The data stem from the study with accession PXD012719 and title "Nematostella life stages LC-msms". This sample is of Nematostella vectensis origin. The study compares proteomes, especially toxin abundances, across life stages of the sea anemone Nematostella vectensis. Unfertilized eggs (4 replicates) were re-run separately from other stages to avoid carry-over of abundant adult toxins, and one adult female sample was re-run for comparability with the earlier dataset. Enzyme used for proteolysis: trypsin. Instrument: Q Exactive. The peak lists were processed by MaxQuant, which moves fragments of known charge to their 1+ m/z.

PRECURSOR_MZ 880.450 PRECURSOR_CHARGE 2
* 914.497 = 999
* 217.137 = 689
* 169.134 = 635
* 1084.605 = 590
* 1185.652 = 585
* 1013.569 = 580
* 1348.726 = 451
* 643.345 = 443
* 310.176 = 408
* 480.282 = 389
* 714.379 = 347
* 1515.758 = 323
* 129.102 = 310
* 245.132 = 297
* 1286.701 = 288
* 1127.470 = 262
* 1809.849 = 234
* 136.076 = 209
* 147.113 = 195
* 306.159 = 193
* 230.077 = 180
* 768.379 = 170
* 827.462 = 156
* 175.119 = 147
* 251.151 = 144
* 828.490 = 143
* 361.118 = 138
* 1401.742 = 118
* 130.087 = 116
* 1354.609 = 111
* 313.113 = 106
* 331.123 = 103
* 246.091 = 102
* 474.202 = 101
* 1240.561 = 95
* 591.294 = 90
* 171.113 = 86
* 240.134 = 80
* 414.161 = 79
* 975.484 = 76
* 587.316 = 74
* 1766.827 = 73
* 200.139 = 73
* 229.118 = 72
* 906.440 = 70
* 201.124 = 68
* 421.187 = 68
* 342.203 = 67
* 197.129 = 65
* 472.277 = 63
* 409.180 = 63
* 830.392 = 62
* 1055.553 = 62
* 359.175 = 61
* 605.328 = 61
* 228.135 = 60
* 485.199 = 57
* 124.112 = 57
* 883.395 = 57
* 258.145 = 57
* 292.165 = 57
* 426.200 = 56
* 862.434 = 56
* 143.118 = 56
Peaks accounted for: 147.113 y1+ +K | 310.176 y2+ +Y | 480.282 y4+ +GI | 643.345 y5+ +Y | 714.379 y6+ +A | 827.462 y7+ +L | 914.497 y8+ +S | 1013.569 y9+ +V | 1084.605 y10+ +A | 1185.652 y11+ +T | 1286.701 y12+ +T | 1515.758 y14+ +ND | 245.132 b2+ +LM | 359.175 b3+ +N | 474.202 b4+ +D | 129.102 y1-H2O+ | 130.087 y1-NH3+ | 292.165 y2-H2O+ | 217.137 a2+ | 143.118 AV-CO internal | 171.113 AV internal | 201.124 SL internal | 230.077 ND internal | 240.134 AVS-H2O internal | 246.091 MN internal | 258.145 AVS internal | 313.113 NDT-H2O internal | 331.123 NDT internal | 361.118 MND internal | 136.076 imm(Y)
Shortlist: {"LMNDTTAVSLAYGIYK": "99%"}
PTMs: none | Calculated monoisotopic mass: 1758.8862 Da | Backbone bonds with an ion: 13 of 15 | Protein's organism: Nematostella vectensis | Neutral mass: 1758.885 Da